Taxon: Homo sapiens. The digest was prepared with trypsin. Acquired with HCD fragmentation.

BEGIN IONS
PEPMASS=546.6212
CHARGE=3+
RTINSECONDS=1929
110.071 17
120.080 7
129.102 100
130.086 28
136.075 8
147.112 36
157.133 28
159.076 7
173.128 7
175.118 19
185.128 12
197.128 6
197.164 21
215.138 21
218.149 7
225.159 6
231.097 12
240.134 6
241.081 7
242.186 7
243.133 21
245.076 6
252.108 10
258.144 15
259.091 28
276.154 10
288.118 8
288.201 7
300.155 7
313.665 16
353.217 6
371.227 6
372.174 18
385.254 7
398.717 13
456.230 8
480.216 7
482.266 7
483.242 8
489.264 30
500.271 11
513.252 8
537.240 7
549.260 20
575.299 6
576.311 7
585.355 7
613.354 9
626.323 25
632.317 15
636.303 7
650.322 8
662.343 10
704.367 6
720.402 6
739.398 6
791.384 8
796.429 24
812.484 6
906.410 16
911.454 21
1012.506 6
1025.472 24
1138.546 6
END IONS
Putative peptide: KIEEINN(+0.98)GLHNVEK (secure)
Chemical formula: C70H116N20O25
Mass error: -0.2 ppm
Intensity explained: 53%
From protein: Nesprin-2 (SYNE2, Q8WXH0)
Residues: 3691-3704
Protein's organism: Homo sapiens
Neutral mass: 1636.842 Da
Residues the ladder does not order: K1-I2, G8-L9
Peak assignments: {"y1-18": 129.102, "y1": 147.112, "y4": 489.264, "y1-17": 130.086, "y5": 626.323, "y7": 796.429, "y8": 911.454, "int(IEE)": 372.174, "imm H": 110.071, "y5^2": 313.665, "y2-18": 258.144, "b11^2": 632.317, "y7^2": 398.717, "b4": 500.271, "y2": 276.154, "b5": 613.354, "y8^2": 456.230, "b4-17": 483.242, "y9^2": 513.252, "b2": 242.186, "a5": 585.355, "int(HNVE)": 480.216, "b10^2": 575.299, "b3": 371.227, "b2-17": 225.159, "b3-18": 353.217}